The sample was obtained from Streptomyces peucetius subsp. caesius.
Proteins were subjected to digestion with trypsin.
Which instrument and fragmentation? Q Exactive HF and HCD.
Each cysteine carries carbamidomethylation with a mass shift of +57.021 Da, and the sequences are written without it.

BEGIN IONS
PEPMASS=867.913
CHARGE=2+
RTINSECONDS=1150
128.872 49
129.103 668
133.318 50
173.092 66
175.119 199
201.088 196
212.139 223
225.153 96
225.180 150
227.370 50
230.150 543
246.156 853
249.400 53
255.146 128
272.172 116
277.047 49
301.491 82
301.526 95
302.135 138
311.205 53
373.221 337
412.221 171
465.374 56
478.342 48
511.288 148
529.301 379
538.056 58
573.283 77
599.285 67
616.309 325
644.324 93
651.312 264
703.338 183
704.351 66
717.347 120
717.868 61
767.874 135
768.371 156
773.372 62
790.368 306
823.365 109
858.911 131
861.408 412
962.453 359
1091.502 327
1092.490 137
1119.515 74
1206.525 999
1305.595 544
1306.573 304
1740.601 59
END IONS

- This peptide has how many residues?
  Residue count: 17.

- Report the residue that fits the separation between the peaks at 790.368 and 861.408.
  They sit 71.040 apart, and that matches alanine (A) (residue mass 71.037).

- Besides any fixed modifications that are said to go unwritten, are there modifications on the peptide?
  No reportable modification.

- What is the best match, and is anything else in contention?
  AETKVDETASSPASDAR
How sure: 0.99

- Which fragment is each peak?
  1206.525 is y12, 246.156 is y2, 1305.595 is y13, 230.150 is int TK, 861.408 is y9, 529.301 is b5, 962.453 is y10, 1091.502 is y11, 616.309 is y6, 790.368 is y8, 212.139 is int TK-18, 175.119 is y1, 201.088 is b2, 703.338 is y7, 412.221 is b4-18, 768.371 is y15(2+) 13C, 511.288 is b5-18, 302.135 is b3, 767.874 is y15(2+), 858.911 is precursor-18(2+), 717.347 is y14(2+), 644.324 is b6, 1119.515 is b11, 599.285 is y6-17, 173.092 is a2, 773.372 is b7